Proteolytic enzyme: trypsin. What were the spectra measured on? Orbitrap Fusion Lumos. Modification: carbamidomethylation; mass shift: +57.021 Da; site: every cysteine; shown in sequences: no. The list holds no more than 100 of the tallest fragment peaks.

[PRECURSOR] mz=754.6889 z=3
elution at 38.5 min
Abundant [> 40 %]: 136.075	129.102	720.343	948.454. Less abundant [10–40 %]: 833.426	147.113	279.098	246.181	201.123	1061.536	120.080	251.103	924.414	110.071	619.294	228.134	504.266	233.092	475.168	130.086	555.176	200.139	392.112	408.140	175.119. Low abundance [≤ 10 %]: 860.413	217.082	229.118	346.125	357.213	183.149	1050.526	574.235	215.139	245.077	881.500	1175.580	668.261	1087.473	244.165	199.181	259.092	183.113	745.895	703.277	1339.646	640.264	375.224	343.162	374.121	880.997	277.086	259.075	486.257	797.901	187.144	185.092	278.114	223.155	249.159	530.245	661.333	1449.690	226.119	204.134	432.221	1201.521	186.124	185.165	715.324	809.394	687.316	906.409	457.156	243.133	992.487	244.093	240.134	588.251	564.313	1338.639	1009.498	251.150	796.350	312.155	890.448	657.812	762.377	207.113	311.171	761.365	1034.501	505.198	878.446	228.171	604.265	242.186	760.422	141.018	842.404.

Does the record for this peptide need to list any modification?
Yes, it carries oxidation on M4.

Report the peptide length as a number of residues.
Number of residues: 18.

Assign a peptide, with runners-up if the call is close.
  YDEM[Oxidation]LKQYNLDITDEEVK (prob. 99%)

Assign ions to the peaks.
129.102,y1-H2O
130.086,y1-NH3
136.075,immonium Y
147.113,y1
187.144,internal IT-CO
200.139,internal NL-CO
201.123,internal LD-CO
215.139,internal IT
217.082,internal TD
228.134,internal NL
228.171,y2-H2O
229.118,internal LD
242.186,internal LK
245.077,internal DE
246.181,y2
251.103,a2
259.075,internal EM[Oxidation]-H2O
259.092,internal EE
277.086,internal EM[Oxidation]
278.114,internal YN
279.098,b2
343.162,internal NLD
346.125,internal TDE
357.213,y3-H2O
374.121,internal DEE
375.224,y3
392.112,internal DEM[Oxidation]
408.140,b3
475.168,internal TDEE
486.257,y4-H2O
504.266,y4
505.198,internal DEM[Oxidation]L
555.176,b4
604.265,b5-CH4SO
619.294,y5
640.264,a5
657.812,b10^2
668.261,b5
715.324,b11^2
720.343,y6
796.350,b6
797.901,y13^2
833.426,y7
860.413,b7-CH4SO
906.409,b7-H2O
924.414,b7
948.454,y8
992.487,y16^2
1061.536,y9
1087.473,b8
1175.580,y10
1201.521,b9
1338.639,y11
1339.646,y11 iso1

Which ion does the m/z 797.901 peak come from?
For m/z 797.901, the assignment is y13^2: the last 13 residues (KQYNLDITDEEVK), charge 2+.

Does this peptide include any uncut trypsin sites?
1, after K6.